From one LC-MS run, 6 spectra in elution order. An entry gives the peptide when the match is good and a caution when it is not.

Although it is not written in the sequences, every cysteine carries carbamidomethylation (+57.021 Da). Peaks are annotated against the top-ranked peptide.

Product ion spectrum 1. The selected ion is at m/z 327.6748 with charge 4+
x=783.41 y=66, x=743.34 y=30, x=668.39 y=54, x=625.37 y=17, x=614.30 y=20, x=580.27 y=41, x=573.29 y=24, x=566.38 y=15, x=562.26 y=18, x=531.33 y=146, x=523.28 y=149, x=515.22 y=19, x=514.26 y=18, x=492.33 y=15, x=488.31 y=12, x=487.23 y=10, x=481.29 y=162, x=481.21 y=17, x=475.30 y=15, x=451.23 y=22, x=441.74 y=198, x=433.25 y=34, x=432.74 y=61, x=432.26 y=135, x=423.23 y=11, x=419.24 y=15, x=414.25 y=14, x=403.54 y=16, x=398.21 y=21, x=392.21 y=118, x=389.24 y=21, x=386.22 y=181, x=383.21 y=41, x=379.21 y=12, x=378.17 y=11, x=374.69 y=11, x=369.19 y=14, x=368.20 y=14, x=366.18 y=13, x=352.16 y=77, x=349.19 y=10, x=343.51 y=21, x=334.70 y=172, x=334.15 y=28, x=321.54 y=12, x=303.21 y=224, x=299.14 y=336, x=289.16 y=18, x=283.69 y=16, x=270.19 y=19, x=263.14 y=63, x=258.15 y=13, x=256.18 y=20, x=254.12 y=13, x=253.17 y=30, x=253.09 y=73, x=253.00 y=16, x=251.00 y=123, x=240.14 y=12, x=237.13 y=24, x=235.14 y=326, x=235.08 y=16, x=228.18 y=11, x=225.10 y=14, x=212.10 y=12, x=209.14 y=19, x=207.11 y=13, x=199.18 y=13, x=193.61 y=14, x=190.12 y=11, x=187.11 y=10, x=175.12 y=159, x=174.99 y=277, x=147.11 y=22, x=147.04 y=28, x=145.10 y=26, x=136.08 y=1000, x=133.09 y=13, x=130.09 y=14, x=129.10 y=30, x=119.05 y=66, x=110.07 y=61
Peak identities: 175.12: y_1 +R, 303.21: y_2 +K, 432.26: y_3 +E, 531.33: y_4 +V, 668.39: y_5 +H, 334.70: y_5++, 783.41: y_6 +D, 392.21: y_6++, 441.74: y_7++ +V, 523.28: y_8++ +Y, 349.19: y_8+++, 403.54: y_9+++ +Y, 263.14: b_2 +VY, 414.25: y_3-H2O, 383.21: y_6-H2O++, 432.74: y_7-H2O++, 235.14: a_2, 398.21: a_3, 209.14: internal HV-CO, 225.10: internal DH-CO, 237.13: internal HV, 240.14: internal EK-H2O, 253.09: internal DH, 258.15: internal EK, 352.16: internal VDH, 366.18: internal HVE, 378.17: internal YVD, 451.23: internal VDHV, 481.21: internal DHVE, 110.07: Imm-H, 136.08: Imm-Y
Proposed sequence: VYYVDHVEKR
Posterior probability: 0.99

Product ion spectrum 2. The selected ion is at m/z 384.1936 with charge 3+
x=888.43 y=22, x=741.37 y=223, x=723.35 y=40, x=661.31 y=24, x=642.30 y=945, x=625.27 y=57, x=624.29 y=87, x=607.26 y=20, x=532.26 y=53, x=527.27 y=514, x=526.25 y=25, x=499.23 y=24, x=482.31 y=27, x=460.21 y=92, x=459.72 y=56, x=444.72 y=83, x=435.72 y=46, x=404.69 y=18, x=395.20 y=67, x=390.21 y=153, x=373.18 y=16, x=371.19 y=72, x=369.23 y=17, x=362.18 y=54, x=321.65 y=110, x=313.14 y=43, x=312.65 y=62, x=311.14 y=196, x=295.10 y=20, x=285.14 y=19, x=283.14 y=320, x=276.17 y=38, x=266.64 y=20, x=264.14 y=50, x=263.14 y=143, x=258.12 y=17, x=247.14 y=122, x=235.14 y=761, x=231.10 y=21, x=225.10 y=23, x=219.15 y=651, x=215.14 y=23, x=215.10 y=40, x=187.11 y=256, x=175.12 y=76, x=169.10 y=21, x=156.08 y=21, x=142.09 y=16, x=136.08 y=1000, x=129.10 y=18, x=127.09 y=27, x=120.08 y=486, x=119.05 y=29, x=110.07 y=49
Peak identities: 175.12: y_1 +R, 276.17: y_2 +T, 390.21: y_3 +N, 527.27: y_4 +H, 264.14: y_4++, 642.30: y_5 +N(deam), 321.65: y_5++, 741.37: y_6 +V, 371.19: y_6++, 888.43: y_7 +F, 444.72: y_7++, 526.25: y_8++ +Y, 263.14: b_2 +VY, 373.18: y_3-NH3, 624.29: y_5-H2O, 625.27: y_5-NH3, 312.65: y_5-H2O++, 723.35: y_6-H2O, 362.18: y_6-H2O++, 435.72: y_7-H2O++, 235.14: a_2, 187.11: internal VN(deam)-CO, 215.10: internal VN(deam), 219.15: internal FV-CO, 247.14: internal FV, 283.14: internal YF-CO, 311.14: internal YF, 499.23: internal FVN(deam)H, 110.07: Imm-H, 120.08: Imm-F, 136.08: Imm-Y
Proposed sequence: VYFVN(deam)HNTR
Posterior probability: 0.99

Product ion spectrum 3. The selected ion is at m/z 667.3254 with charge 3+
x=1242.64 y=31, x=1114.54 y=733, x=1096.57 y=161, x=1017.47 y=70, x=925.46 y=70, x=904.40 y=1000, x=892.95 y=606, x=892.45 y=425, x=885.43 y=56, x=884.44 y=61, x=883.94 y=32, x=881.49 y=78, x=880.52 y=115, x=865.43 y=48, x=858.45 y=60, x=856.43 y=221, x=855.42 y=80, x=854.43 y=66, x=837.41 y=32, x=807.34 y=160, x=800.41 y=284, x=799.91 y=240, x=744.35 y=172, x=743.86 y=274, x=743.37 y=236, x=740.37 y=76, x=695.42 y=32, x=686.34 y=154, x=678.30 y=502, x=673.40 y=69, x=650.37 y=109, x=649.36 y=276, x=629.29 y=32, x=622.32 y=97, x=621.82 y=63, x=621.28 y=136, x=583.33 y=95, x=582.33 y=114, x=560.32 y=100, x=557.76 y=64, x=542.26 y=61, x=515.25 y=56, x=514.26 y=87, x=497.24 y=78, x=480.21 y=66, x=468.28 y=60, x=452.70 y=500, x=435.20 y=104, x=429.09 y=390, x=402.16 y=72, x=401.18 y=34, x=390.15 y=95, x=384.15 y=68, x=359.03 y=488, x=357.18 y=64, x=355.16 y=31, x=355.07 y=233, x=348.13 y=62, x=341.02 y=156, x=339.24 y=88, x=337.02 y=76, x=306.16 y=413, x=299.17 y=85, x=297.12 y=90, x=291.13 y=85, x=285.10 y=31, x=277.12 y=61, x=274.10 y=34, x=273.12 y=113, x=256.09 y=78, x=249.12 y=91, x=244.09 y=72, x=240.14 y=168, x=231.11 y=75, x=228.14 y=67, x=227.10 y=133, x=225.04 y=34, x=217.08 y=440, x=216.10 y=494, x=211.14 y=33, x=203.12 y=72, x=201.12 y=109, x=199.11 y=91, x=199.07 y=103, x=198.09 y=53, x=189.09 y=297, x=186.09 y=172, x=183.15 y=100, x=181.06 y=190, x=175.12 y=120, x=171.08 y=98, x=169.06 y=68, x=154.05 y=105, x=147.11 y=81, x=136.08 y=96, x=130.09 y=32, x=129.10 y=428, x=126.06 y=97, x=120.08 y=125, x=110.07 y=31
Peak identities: 175.12: y_1 +R, 306.16: y_2 +M, 435.20: y_3 +E, 621.28: y_4 +W, 678.30: y_5 +G, 807.34: y_6 +E, 904.40: y_7 +P, 452.70: y_7++, 1017.47: y_8 +L, 1114.54: y_9 +P, 1242.64: y_10 +K, 621.82: y_10++, 686.34: y_11++ +E, 743.37: y_12++ +N, 799.91: y_13++ +L, 892.95: y_15++ +GQ(deam), 216.10: b_2 +SQ, 273.12: b_3 +G, 402.16: b_4 +Q(deam), 515.25: b_5 +L, 629.29: b_6 +N, 1096.57: b_10, 855.42: y_14-H2O++, 883.94: y_15-H2O++, 198.09: b_2-H2O, 199.07: b_2-NH3, 256.09: b_3-NH3, 384.15: b_4-H2O, 497.24: b_5-H2O, 183.15: internal PL-CO, 186.09: internal QG, 199.11: internal PE-CO, 211.14: internal PL, 227.10: internal PE, 228.14: internal LN, 244.09: internal NE, 339.24: internal KPL, 357.18: internal Q(deam)LN, 468.28: internal EKPL, 622.32: y_10++ isotope, 800.41: y_13++ isotope, 884.44: y_15-H2O++ isotope
Proposed sequence: SQGQ(deam)LNEKPLPEGWEMR
Posterior probability: 0.70
Not ruled out: SQ(deam)GQLNEKPLPEGWEMR 0.20; SQGQLN(deam)EKPLPEGWEMR 0.05
The peaks do not settle the modification site.

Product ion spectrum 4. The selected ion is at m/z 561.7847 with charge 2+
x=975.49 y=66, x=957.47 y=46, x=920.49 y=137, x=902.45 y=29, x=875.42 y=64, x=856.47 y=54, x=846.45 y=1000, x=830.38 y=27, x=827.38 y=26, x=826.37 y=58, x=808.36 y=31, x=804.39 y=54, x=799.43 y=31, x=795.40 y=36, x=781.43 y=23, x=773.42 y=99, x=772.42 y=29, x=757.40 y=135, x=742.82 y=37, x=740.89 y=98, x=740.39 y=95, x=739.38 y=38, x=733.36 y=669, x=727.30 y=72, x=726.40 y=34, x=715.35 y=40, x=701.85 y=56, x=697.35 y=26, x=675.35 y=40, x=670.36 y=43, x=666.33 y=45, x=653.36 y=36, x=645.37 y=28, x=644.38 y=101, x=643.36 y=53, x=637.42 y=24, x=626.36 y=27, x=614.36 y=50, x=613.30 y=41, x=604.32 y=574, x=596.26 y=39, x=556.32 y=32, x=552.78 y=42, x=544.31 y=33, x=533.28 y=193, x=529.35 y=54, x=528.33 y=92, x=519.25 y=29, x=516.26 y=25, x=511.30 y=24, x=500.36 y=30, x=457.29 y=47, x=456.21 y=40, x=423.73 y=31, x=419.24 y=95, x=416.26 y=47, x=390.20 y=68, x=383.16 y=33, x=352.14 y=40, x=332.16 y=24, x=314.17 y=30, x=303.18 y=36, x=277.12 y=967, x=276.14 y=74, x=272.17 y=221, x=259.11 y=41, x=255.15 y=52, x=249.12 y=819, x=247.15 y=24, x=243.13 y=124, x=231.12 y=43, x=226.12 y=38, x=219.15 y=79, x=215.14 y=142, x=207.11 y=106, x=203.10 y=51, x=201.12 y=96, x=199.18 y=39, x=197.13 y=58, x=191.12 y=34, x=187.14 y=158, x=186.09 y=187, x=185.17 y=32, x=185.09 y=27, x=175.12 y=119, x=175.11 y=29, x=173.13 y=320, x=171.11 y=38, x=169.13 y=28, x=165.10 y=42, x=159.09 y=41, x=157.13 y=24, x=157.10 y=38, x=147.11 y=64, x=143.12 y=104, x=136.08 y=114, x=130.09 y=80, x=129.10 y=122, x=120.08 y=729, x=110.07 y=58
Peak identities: 175.12: y_1 +R, 272.17: y_2 +P, 419.24: y_3 +F, 533.28: y_4 +N, 604.32: y_5 +A, 733.36: y_6 +E, 846.45: y_7 +I, 423.73: y_7++, 975.49: y_8 +Q(deam), 277.12: b_2 +FQ(deam), 390.20: b_3 +I, 519.25: b_4 +E, 255.15: y_2-NH3, 516.26: y_4-NH3, 715.35: y_6-H2O, 957.47: y_8-H2O, 259.11: b_2-H2O, 249.12: a_2, 552.78: parent-H2O++, 215.14: internal Q(deam)I-CO, 243.13: internal Q(deam)I, 314.17: internal IEA, 120.08: Imm-F
Proposed sequence: FQ(deam)IEANFPR
Posterior probability: 0.99

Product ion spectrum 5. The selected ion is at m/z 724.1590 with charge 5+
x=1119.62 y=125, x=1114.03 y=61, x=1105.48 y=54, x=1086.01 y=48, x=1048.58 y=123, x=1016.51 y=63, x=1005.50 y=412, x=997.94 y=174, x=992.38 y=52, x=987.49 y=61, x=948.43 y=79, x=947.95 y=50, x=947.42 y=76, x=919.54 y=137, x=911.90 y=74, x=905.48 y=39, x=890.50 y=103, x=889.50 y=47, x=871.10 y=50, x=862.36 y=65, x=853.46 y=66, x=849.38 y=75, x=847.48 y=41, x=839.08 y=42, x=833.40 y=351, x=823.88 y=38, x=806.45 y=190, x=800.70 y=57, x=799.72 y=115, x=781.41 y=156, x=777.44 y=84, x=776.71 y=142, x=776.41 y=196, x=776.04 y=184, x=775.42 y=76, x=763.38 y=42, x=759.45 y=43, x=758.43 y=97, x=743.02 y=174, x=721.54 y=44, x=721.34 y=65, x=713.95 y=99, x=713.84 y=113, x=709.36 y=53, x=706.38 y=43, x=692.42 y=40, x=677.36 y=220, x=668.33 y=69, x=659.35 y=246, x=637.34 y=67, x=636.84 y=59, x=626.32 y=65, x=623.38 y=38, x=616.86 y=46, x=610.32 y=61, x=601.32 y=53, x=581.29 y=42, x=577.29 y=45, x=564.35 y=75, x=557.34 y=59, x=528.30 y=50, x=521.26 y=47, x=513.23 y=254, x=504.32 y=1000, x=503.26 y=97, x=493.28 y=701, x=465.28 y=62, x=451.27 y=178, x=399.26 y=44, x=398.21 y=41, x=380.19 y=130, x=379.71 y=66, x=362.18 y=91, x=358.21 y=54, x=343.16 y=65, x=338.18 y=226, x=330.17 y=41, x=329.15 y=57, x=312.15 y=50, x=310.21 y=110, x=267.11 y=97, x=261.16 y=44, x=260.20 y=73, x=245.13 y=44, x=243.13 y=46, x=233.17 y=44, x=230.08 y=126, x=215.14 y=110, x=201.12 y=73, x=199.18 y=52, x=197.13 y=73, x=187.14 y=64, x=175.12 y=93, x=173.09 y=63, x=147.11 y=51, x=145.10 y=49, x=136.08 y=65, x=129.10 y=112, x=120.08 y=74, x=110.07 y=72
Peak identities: 147.11: y_1 +K, 260.20: y_2 +L, 504.32: y_4 +PF, 706.38: y_6 +SD, 1016.51: y_8 +YF, 577.29: y_9++ +H, 743.02: y_19+++, 776.04: y_20+++ +V, 799.72: y_21+++ +A, 833.40: y_22+++ +T, 871.10: y_23+++ +I, 267.11: b_2 +HE, 380.19: b_3 +L, 493.28: b_4 +L, 677.36: b_6 +PS, 1005.50: b_9 +VND, 503.26: b_9++, 610.32: b_11++ +IT, 129.10: y_1-H2O, 362.18: b_3-H2O, 659.35: b_6-H2O, 379.71: b_7-H2O++, 987.49: b_9-H2O, 601.32: b_11-H2O++, 636.84: b_12-H2O++, 465.28: a_4, 145.10: internal TA-CO, 173.09: internal TA, 187.14: internal IT-CO, 197.13: internal IT-H2O, 215.14: internal IT, 230.08: internal ND, 233.17: internal FL-CO, 243.13: internal EL, 245.13: internal PF, 261.16: internal FL, 329.15: internal VND, 343.16: internal NDI, 358.21: internal PFL, 398.21: internal PSVN, 513.23: internal PSVND, 626.32: internal PSVNDI, 110.07: Imm-H, 120.08: Imm-F, 136.08: Imm-Y, 637.34: b_12-H2O++ isotope
Proposed sequence: HELLPSVNDITAVGPAHFYATNDHYFSDPFLK selected as M+1
Posterior probability: 0.90

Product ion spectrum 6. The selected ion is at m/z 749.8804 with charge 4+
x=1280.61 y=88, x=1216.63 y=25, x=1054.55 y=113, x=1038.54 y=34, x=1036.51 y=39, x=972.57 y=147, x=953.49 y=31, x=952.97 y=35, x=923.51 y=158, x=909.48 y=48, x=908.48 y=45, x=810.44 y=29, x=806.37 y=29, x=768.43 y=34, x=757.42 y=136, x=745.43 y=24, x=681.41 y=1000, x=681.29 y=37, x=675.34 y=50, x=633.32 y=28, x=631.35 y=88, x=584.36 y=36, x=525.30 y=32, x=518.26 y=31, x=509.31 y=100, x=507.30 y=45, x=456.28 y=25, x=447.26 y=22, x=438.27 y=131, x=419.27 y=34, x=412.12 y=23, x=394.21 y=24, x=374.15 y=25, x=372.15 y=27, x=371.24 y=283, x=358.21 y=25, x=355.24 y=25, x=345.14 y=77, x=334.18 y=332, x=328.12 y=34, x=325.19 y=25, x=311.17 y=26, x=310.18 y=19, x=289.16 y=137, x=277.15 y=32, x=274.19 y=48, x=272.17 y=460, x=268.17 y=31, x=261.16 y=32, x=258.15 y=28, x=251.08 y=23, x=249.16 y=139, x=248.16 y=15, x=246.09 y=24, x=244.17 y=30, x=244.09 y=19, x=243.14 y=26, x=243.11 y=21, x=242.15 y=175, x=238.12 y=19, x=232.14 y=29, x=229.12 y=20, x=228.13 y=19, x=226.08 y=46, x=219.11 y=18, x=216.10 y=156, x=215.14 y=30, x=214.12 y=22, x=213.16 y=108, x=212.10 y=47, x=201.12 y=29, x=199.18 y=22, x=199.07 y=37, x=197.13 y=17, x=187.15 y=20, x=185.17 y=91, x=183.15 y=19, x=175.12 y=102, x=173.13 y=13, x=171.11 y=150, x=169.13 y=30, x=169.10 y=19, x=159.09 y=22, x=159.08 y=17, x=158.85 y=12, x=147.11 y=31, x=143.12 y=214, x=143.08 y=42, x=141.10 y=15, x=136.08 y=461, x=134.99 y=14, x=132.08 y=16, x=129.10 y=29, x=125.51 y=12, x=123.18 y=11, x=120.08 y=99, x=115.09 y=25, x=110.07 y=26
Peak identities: 175.12: y_1 +R, 272.17: y_2 +P, 371.24: y_3 +V, 584.36: y_5 +NV, 681.41: y_6 +P, 923.51: y_8 +NQ, 1054.55: y_9 +M, 171.11: b_2 +AV, 334.18: b_3 +Y, 447.26: b_4 +L, 633.32: b_6 +GE, 143.12: a_2, 419.27: a_4, 169.13: internal VP-CO, 197.13: internal VP, 201.12: internal VE-CO, 212.10: internal PN, 214.12: internal NV, 215.14: internal EL-CO, 216.10: internal DQ-CO, 229.12: internal VE, 243.11: internal NQ, 243.14: internal EL, 244.09: internal DQ, 246.09: internal MN, 249.16: internal YL-CO, 277.15: internal YL, 311.17: internal PNV, 374.15: internal MNQ, 507.30: internal PNVVP, 110.07: Imm-H, 136.08: Imm-Y
Proposed sequence: AVYLGELPHDQDVVEYIMNQPNVVPR selected as M+1
Posterior probability: 0.80
Not ruled out: AVYLGELPHDQ(deam)DVVEYIMNQPNVVPR 0.10

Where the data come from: The specimen is from Homo sapiens. Digestion of the proteins employed trypsin. Peptides were fragmented with HCD.